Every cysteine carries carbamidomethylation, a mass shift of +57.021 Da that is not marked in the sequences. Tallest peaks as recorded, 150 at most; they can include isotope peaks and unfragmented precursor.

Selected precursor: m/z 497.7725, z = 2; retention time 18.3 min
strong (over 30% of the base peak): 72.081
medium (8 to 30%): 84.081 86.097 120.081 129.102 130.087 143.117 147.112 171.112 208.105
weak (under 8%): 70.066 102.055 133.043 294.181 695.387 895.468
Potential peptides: {"VAEKCIFK": "very high"}
Formula: C45H75N11O12S | Monoisotopic mass: 993.5317 Da | Precursor error: -1.3 ppm | Cleavages seen: 5 of 7
Peak assignments:
Imm-V	72.081
Imm-K-NH3	84.081
Imm-L/I	86.097
Imm-E	102.055
Imm-F	120.081
y1-H2O	129.102
y1-NH3	130.087
Imm-C(cam)	133.043
a2	143.117
y1	147.112
b2	171.112
y2	294.181
y5	695.387
y7	895.468

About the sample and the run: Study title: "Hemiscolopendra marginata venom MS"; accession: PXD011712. Sample from Hemiscolopendra marginata. Proteomic characterisation of whole venom from two individual centipedes (Hemiscolopendra marginata). Each venom was trypsin-digested, spiked with E. coli protein standards and run in technical triplicate for label-free quantification. Sample conditions: material: whole venom; treatment: spiked with E. coli protein standards. Peptides were produced with trypsin as the protease. The instrument in this experiment was Q Exactive.